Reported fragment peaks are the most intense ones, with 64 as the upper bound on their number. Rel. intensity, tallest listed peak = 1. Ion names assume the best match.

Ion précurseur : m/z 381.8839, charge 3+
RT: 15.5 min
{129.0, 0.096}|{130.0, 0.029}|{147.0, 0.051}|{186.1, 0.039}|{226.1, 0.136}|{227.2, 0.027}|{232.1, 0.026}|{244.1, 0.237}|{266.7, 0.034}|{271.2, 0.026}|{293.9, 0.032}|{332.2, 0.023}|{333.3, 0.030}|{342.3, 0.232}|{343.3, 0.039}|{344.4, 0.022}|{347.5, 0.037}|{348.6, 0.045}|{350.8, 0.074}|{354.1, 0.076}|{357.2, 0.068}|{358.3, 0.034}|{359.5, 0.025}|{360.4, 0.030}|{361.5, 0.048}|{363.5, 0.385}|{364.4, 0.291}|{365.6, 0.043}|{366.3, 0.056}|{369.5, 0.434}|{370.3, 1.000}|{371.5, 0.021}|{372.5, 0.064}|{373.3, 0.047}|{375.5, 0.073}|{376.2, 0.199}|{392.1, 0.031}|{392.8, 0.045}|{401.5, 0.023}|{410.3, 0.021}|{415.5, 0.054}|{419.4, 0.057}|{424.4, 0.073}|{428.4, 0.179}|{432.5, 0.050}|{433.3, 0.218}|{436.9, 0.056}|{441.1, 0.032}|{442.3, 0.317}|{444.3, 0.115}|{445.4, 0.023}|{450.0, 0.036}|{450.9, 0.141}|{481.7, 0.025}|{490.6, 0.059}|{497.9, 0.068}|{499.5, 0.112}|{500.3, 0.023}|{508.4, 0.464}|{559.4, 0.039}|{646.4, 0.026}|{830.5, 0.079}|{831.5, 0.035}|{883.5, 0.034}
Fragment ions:
- 147.0: y1
- 244.1: y2
- 444.3: y4
- 559.4: y5
- 646.4: y6
- 830.5: y8
- 508.4: y10^2
- 186.1: b2
- 350.8: b7^2
- 450.9: b9^2
- 129.0: y1-H2O
- 226.1: y2-H2O
- 499.5: b10^2 or y10-H2O^2
- 376.2: parent-H2O^3
- 445.4: y4 M+1
- 831.5: y8 M+1
Peptide matches:
  KGKPSSDTVPK 0.99
PTMs: none; Formula: C49H86N14O17; Error: +0.3 ppm; Matched intensity: 28%; Bonds covered: 8 of 10; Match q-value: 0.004; Neutral mass: 1142.630 Da

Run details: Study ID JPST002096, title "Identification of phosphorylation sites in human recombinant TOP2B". The sample was taken from Homo sapiens. For digestion, trypsin was used. Fragmentation technique: CID. MS2 resolution: low (0.5 m/z tolerance).